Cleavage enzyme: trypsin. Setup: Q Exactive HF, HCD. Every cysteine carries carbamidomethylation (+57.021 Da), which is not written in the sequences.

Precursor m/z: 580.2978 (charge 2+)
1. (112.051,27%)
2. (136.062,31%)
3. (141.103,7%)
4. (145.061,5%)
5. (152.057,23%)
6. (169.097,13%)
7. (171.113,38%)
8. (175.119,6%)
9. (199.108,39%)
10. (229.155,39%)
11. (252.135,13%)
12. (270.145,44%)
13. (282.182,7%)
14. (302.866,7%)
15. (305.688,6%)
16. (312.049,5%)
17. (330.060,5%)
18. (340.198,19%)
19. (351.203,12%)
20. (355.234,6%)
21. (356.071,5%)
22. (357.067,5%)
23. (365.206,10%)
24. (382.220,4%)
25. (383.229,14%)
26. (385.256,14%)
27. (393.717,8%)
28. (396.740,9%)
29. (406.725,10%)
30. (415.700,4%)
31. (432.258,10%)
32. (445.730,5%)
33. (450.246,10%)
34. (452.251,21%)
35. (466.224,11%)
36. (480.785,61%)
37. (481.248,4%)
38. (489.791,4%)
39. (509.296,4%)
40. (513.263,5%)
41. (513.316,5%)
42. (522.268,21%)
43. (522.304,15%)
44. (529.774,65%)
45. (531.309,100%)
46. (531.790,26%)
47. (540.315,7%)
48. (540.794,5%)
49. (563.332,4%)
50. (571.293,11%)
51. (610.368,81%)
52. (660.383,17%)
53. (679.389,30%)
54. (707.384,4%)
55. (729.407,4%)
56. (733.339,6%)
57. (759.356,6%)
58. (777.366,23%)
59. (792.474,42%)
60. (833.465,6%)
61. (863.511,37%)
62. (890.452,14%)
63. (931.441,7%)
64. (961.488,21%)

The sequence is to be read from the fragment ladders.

The uncharged mass of the precursor at m/z 580.2978 (2+) is 1158.581 Da.

y ladder, read from the C-terminal end, beginning with water plus a proton (19.018):
y2 229.155: +210.137 = a gap that fits L/I + P (order open)
y3 385.256: +156.101 = R
y4 513.316: +128.060 = Q
y5 610.368: +97.052 = P
y6 777.366: +166.998 = S(+79.97)
y7 890.452: +113.086 = L/I
y8 961.488: +71.036 = A
Beyond the last y ion, up to the whole peptide (MH+): 198.10 = a gap that fits P + T (order open)

We read the b series from the N-terminus, starting from a proton (1.007):
b2 199.108: +198.101 = a gap that fits P + T (order open)
b3 270.145: +71.037 = A
b4 383.229: +113.084 = L/I
b? 931.441: +548.212 = a gap, left open
From the end of the b ladder to the whole peptide (MH+, less water): 210.14 = a gap that fits L/I + P (order open)

The steps fix {198.101}ALS[Phospho]PQR{210.137}, where a mass stands for residues that they leave open. Any L could be I.

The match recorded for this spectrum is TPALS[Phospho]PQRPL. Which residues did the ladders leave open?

198.101 Da is TP, whose residues add up to 198.100.
210.137 Da is PL, whose residues add up to 210.137.
Its calculated mass is 1158.580 Da, and the precursor gives 1158.581.

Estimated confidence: 99%
Labelled peaks: 141.103 internal PA-CO, 169.097 internal PA, 171.113 a2, 199.108 b2, 229.155 y2, 252.135 b3-H2O, 270.145 b3, 282.182 internal PAL, 305.688 y5(2+), 340.198 y6-H3PO4(2+), 355.234 a4, 382.220 internal PQR, 383.229 b4, 385.256 y3, 396.740 y7-H3PO4(2+), 432.258 y8-H3PO4(2+), 445.730 y7(2+), 452.251 b5-H3PO4, 466.224 b8(2+), 480.785 y9-H3PO4(2+), 481.248 y8(2+), 513.316 y4, 529.774 y9(2+), 531.309 parent-H3PO4(2+), 571.293 parent-H2O(2+), 610.368 y5, 679.389 y6-H3PO4, 759.356 y6-H2O, 777.366 y6, 792.474 y7-H3PO4, 833.465 b8-H3PO4, 863.511 y8-H3PO4, 890.452 y7, 931.441 b8, 961.488 y8